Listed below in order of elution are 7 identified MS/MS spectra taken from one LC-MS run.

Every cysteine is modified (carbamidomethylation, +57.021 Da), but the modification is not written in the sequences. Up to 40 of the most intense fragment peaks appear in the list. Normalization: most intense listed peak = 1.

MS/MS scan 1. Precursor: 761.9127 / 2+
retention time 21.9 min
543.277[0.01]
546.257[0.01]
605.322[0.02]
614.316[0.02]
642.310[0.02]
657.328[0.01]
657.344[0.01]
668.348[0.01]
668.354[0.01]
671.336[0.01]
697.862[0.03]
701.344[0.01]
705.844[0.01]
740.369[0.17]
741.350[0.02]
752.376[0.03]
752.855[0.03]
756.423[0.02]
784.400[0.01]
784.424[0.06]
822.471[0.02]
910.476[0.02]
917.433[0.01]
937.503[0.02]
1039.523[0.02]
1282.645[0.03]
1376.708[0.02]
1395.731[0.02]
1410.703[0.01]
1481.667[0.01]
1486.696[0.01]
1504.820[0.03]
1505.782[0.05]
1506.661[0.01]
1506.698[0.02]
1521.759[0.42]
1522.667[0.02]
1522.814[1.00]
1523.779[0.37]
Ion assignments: 822.47 is y7+, 937.50 is y8+ +D, 697.86 is y12++, 701.34 is b6+, 1376.71 is b12+, 1522.81 is prec+
Candidates, best first: {"KTENIDKVYGVEK": 0.90}
Protein match: Polyprenyl synthetase family protein (D1631_14750, A0A3M7LCG0); Observed mass: 1521.811 Da; Order taken from the database: T2-I5, K7-E12

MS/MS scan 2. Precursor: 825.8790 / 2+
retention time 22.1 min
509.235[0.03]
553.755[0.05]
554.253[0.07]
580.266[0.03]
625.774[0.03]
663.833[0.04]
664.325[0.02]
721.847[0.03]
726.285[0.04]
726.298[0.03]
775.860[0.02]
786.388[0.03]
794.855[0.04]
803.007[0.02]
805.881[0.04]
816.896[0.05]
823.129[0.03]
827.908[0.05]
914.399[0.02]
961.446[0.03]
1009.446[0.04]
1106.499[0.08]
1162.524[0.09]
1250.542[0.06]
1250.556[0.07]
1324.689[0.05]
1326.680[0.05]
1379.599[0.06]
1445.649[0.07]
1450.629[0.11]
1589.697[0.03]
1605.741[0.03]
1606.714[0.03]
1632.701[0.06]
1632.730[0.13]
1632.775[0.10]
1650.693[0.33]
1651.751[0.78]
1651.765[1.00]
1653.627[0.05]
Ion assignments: 726.29 is y6+, 1009.45 is y9+ +PSV, 1106.50 is y10+ +P, 553.76 is y10++, 1250.56 is y12+ +SG, 625.77 is y12++, 1379.60 is y13+ +E, 1450.63 is y14+ +A, 554.25 is y10++ isotope
Candidates, best first: {"TVAESGPPSVM[+15.9949]CGSQK": 0.90}
Protein match: Uncharacterized protein (D1632_01870, A0A3M7LDF6); Observed mass: 1649.743 Da; Order taken from the database: T1-V2, S5-G6, P8-V10, M11-K16

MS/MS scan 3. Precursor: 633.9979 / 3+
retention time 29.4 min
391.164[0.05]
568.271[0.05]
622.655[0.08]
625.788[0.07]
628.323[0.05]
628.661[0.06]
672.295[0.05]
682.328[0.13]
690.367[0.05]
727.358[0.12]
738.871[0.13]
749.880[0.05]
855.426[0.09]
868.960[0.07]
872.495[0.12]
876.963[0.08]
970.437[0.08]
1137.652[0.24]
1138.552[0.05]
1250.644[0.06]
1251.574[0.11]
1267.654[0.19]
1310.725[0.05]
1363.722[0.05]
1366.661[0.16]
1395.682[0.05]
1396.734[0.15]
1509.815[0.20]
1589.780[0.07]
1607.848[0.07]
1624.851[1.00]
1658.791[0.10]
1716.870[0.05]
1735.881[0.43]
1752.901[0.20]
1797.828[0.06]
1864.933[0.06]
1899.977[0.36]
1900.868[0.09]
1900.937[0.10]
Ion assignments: 872.50 is y7+, 1137.65 is y9+ +HK, 1396.73 is y12+ +SGD, 1509.82 is y13+ +L, 1624.85 is y14+ +D, 1752.90 is y15+ +Q, 876.96 is y15++, 391.16 is b3+ +FQD, 690.37 is y12-NH3++, 1735.88 is b15-H2O+, 628.32 is prec-NH3+++, 1899.98 is prec+, 628.66 is prec-NH3+++ isotope
Candidates, best first: {"FQDLSGDHKFTHNLIK": 0.90}
Protein match: Uncharacterized protein (D1632_17755, A0A3M7L9B2); Observed mass: 1898.972 Da; Order taken from the database: S5-D7, H8-K9, F10-K16

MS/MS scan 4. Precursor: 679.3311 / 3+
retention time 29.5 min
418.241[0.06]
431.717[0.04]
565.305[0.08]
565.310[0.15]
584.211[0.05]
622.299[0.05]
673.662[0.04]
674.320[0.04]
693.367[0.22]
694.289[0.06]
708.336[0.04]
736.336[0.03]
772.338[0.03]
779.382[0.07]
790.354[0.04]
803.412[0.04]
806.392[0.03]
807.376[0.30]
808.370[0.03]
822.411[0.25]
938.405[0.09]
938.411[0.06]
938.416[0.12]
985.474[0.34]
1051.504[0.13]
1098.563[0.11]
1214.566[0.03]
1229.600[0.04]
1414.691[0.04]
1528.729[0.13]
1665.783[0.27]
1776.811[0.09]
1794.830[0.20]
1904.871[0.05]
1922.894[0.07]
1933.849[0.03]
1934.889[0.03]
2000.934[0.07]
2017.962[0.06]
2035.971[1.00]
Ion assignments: 418.24 is y3+ +KDR, 565.31 is y4+ +F, 693.37 is y5+ +Q, 822.41 is y6+ +E, 985.47 is y7+ +Y, 1098.56 is y8+ +L, 1229.60 is y9+ +M, 1414.69 is y11+ +NA, 1528.73 is y12+ +N, 1665.78 is y13+ +H, 1794.83 is y14+ +E, 1922.89 is y15+ +Q, 622.30 is b5+, 736.34 is b6+ +N, 807.38 is b7+ +A, 938.42 is b8+ +M, 1051.50 is b9+ +L, 1214.57 is b10+ +Y, 1776.81 is y14-H2O+, 1904.87 is y15-H2O+, 790.35 is b7-NH3+, 779.38 is a7+, 673.66 is prec-NH3+++, 2035.97 is prec+
Candidates, best first: {"LQEHNNAMLYEQFKDR": 0.99}
Protein match: Transcription termination/antitermination protein NusA (nusA, A0A3M7LHM1); Observed mass: 2034.971 Da; Order taken from the database: K14-R16

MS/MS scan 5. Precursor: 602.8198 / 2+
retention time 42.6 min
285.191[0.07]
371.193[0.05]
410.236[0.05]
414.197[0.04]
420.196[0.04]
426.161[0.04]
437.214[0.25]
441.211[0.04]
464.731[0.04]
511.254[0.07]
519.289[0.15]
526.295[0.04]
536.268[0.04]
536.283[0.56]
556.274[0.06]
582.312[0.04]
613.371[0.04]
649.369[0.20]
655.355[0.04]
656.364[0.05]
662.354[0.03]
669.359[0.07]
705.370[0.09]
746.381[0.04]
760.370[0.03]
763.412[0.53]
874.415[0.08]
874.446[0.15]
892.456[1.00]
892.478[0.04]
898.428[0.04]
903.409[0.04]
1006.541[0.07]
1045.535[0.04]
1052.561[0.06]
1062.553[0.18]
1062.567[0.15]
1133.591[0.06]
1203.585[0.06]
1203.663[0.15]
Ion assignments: 437.21 is y3+ +FDR, 536.28 is y4+ +V, 649.37 is y5+ +I, 763.41 is y6+ +N, 892.46 is y7+ +E, 1062.55 is y9+ +GI, 1133.59 is y10+ +A, 556.27 is b6+, 669.36 is b7+ +I, 746.38 is y6-NH3+, 874.45 is y7-H2O+, 1045.54 is y9-NH3+, 371.19 is int. AGIE, 414.20 is int. GIEN
Candidates, best first: {"AAGIENIVFDR": 0.99}
Protein match: Large ribosomal subunit protein uL18 (rplR, A0A3M7LGA2); Observed mass: 1203.625 Da; Order taken from the database: G3-I4, F9-R11

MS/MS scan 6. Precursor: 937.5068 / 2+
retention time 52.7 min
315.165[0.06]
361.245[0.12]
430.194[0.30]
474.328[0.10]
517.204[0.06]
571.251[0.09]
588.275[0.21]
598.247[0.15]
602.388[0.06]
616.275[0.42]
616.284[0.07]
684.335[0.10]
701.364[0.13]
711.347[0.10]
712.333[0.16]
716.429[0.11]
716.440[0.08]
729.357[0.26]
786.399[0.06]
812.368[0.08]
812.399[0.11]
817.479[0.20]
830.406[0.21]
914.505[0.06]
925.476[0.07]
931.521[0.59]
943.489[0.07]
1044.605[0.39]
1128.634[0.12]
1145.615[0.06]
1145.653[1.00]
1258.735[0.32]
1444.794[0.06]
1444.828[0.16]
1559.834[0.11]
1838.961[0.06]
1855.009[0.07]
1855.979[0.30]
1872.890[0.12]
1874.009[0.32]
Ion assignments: 361.25 is y3+ +TLK, 474.33 is y4+ +L, 602.39 is y5+ +Q, 716.43 is y6+ +N, 817.48 is y7+ +T, 931.52 is y8+ +N, 1044.61 is y9+ +L, 1145.65 is y10+ +T, 1258.74 is y11+ +I, 1444.83 is y12+ +W, 1559.83 is y13+ +D, 315.17 is b3+ +TNV, 430.19 is b4+ +D, 616.28 is b5+ +W, 729.36 is b6+ +I, 830.41 is b7+ +T, 943.49 is b8+ +L, 1128.63 is y10-NH3+, 711.35 is b6-H2O+, 712.33 is b6-NH3+, 812.40 is b7-H2O+, 925.48 is b8-H2O+, 588.28 is a5+, 701.36 is a6+, 1874.01 is prec+
Candidates, best first: {"TNVDWITLNTNQLTLK": 0.99}
Observed mass: 1872.999 Da; Order taken from the database: T1-V3, T14-K16

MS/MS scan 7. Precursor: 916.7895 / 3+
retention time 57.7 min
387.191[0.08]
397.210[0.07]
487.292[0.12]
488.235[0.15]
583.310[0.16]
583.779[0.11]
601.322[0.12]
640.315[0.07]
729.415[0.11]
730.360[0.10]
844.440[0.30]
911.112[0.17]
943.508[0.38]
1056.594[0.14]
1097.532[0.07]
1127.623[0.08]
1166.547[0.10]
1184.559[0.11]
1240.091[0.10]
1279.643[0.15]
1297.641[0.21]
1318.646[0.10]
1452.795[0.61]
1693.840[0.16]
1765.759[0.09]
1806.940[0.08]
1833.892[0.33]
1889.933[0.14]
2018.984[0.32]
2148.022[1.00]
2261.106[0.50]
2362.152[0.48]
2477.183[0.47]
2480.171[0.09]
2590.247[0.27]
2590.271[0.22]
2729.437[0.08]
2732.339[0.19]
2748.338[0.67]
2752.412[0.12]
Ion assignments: 1318.65 is y13+, 1889.93 is y18+, 2018.98 is y19+ +E, 2148.02 is y20+ +E, 2261.11 is y21+ +I, 2362.15 is y22+ +T, 2477.18 is y23+ +D, 2590.27 is y24+ +L, 387.19 is b4+, 488.24 is b5+ +T, 601.32 is b6+ +I, 730.36 is b7+ +E, 583.31 is b6-H2O+, 911.11 is prec-NH3+++, 2748.34 is prec+
Candidates, best first: {"SALDTIEESEEIIADGSDKDLADLAK": 0.90}
Protein match: Peptide chain release factor 1 (prfA, A0A3M7TDR1); Observed mass: 2747.347 Da; Order taken from the database: S1-A2, S9-I13, A14-K26

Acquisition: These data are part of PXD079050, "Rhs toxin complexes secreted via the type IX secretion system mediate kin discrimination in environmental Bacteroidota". This sample is of Chryseobacterium nematophagum origin. Experimental condition: material: culture supernatant (secreted proteins); time: overnight culture; extract: TCA precipitation. The proteins were cleaved with trypsin. For these measurements the instrument was timsTOF HT.